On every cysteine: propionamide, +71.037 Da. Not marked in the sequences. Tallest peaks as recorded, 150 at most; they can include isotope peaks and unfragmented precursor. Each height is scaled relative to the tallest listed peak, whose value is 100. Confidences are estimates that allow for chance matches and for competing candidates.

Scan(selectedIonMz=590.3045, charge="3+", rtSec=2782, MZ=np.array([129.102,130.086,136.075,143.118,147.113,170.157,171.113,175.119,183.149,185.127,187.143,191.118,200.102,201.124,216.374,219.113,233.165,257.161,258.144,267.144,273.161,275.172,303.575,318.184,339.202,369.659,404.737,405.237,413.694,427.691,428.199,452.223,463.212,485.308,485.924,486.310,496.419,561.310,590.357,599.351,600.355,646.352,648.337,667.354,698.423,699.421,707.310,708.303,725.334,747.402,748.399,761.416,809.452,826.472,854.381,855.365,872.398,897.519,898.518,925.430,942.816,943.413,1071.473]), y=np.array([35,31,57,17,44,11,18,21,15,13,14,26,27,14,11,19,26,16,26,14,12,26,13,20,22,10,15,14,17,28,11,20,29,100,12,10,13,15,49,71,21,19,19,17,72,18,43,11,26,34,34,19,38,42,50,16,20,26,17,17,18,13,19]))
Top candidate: GQH[Oxidation]LSDAFAQVNPLQK
Probability correct: 70%
Runners-up: something unlisted 30%
Identified fragments: y1-18 (129.102); y1-17 (130.086); y1 (147.113); int. AF-28 (191.118); int. AQ (200.102); int. LS (201.124); int. AF (219.113); y2-18 (257.161); y2-17 (258.144); int. H[Oxidation]L (267.144); y2 (275.172); int. PLQ (339.202); b8-18(2+) (427.691); b4 (452.223); b9-18(2+) (463.212); y4 (485.308); y4 13C (486.310); y5 (599.351); y5 13C (600.355); y6 (698.423); y6 13C (699.421); b7-18 (707.310); b7-17 (708.303); b7 (725.334); y7-17 (809.452); y7 (826.472); b8-18 (854.381); b8-17 (855.365); b8 (872.398); y8 (897.519); y8 13C (898.518); b9-18 (925.430); b9 (943.413); b10 (1071.473)

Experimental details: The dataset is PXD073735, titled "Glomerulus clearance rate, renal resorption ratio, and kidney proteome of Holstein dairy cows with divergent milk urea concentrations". Organism of origin: Bos taurus. The sample: strain: German Holstein; material: kidney cortex and medulla; medium: total mixed ration, 15% crude protein. Peptides were generated by digestion with trypsin. Instrument of acquisition: Q Exactive HF.